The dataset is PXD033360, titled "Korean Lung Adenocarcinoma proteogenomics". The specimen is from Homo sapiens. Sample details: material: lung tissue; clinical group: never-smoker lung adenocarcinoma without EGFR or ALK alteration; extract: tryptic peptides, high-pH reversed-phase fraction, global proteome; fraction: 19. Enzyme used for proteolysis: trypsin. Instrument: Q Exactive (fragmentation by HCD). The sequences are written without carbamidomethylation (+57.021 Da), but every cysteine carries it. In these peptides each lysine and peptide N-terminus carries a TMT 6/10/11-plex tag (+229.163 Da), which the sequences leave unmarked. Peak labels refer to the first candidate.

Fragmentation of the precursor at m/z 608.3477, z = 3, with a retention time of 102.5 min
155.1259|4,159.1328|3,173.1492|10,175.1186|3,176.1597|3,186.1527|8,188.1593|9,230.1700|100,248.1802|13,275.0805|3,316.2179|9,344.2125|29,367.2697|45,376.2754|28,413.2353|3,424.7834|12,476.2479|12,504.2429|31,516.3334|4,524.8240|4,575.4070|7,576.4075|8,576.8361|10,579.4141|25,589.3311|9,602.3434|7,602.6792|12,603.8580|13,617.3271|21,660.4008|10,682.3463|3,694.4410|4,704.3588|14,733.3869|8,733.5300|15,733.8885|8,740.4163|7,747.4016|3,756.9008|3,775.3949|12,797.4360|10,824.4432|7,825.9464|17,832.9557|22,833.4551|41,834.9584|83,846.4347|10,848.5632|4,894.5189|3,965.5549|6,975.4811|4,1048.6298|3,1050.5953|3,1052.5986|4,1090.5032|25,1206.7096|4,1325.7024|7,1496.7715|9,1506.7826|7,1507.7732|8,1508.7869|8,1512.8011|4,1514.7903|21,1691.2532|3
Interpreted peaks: 230.1700 [cleaved tag]; 367.2697 [y2(2+)]; 504.2429 [b2]; 344.2125 [b1]; 376.2754 [y1]; 1090.5032 [b8]; 617.3271 [b3]; 733.5300 [y2]; 704.3588 [b4]; 603.8580 [y7(2+)]; 602.6792 [precursor-18(3+)+i]; 476.2479 [a2]; 775.3949 [b5]; 424.7834 [y3(2+)]; 660.4008 [y8(2+)]; 846.4347 [b6]; 316.2179 [a1]; 589.3311 [a3]; 740.4163 [y9(2+)]; 602.3434 [precursor-18(3+)]; 524.8240 [y5(2+)]; 1206.7096 [y7]; 975.4811 [b7]; 848.5632 [y3]; 1048.6298 [y5]; 747.4016 [a5]
Leading candidate: NCLSAAEDKK - 0.99
PTMs: only the fixed ones | Chemical formula: C69[13C]12H138N17[15N]3O24S | Precursor error: -0.8 ppm | Share of listed intensity explained: 53% | Bonds covered: 9 of 9 | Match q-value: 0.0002 | From protein: Core histone macro-H2A.2 (MACROH2A2, Q9P0M6) | Taxon: Homo sapiens